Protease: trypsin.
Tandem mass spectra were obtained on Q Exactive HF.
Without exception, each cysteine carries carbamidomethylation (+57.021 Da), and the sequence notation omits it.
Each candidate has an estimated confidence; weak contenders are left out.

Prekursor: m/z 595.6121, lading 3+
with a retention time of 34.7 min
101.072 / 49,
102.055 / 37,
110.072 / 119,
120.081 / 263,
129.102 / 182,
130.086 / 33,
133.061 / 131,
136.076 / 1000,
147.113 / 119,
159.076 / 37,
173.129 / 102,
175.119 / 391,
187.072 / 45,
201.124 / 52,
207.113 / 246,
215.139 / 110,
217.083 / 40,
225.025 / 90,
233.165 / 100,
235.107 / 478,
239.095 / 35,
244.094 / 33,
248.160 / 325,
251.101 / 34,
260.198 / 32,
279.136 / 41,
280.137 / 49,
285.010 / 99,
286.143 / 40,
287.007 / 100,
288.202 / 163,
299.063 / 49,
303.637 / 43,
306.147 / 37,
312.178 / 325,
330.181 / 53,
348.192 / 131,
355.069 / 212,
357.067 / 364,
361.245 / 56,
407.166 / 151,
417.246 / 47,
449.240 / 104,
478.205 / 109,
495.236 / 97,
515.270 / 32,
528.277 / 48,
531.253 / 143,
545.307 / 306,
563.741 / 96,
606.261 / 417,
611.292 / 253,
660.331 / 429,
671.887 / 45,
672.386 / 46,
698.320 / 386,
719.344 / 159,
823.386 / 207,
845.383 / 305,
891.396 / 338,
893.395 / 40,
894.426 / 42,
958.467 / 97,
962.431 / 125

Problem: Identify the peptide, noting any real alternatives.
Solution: [-17.0265]-QASHAQLGDAYDQEIR
Confidence in the match: 0.99

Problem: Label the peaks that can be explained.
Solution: 101.072 imm Q | 102.055 imm E | 110.072 imm H | 136.076 imm Y | 159.076 internal AS | 175.119 y1 | 187.072 internal DA | 207.113 internal AY-CO | 235.107 internal AY | 244.094 internal DQ | 288.202 y2 | 303.637 b6++ | 407.166 b4 | 417.246 y3 | 478.205 b5 | 528.277 y4-NH3 | 545.307 y4 | 606.261 b6 | 660.331 y5 | 719.344 b7 | 823.386 y6 | 891.396 b9 | 894.426 y7 | 962.431 b10